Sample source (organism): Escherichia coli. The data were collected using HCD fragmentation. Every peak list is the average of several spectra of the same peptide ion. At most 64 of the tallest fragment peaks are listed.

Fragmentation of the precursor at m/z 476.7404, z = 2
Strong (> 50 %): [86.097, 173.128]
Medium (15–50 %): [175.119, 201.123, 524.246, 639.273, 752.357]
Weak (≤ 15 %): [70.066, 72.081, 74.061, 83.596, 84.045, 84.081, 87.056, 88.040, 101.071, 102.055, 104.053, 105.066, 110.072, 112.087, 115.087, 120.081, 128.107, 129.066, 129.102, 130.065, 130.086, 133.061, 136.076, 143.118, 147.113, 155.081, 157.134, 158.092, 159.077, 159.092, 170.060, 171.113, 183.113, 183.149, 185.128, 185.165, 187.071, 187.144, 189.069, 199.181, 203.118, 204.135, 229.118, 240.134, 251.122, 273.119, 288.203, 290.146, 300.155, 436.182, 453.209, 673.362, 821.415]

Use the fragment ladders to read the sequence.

With m/z 476.7404 and charge 2+, the precursor has a neutral mass of 951.466 Da.

y-ion series, C-terminus onward, starting at 19.018 (water plus a proton):
y1 175.119: +156.101 = R
y2 290.146: +115.027 = D
y3 453.209: +163.063 = Y
y4 524.246: +71.037 = A
y5 639.273: +115.027 = D
y6 752.357: +113.084 = L/I
What remains between the final y ion and the whole peptide (MH+)? 200.12 = perhaps L/I + S, or T + V (order unknown)

Combined: [200.12 Da]LDAYDR. These steps give only the mass of each gap. L is written for L/I.

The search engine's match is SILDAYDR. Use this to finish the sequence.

200.12 = SI (calculated 200.116)
Whole peptide: calculated 951.466 Da, measured 951.466.

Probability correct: 99%
Explained peaks:
a2: 173.128
immonium L/I: 86.097
b2: 201.123
y6: 752.357
y4: 524.246
y1: 175.119
y5: 639.273
immonium Y: 136.076
int. LD: 229.118
y3: 453.209
y2-NH3: 273.119
b2-H2O: 183.113
y1-NH3: 158.092
int. LDA: 300.155
immonium R-NH3: 112.087
y2: 290.146
y3-NH3: 436.182
int. DA-CO: 159.077
immonium D: 88.040
int. DA: 187.071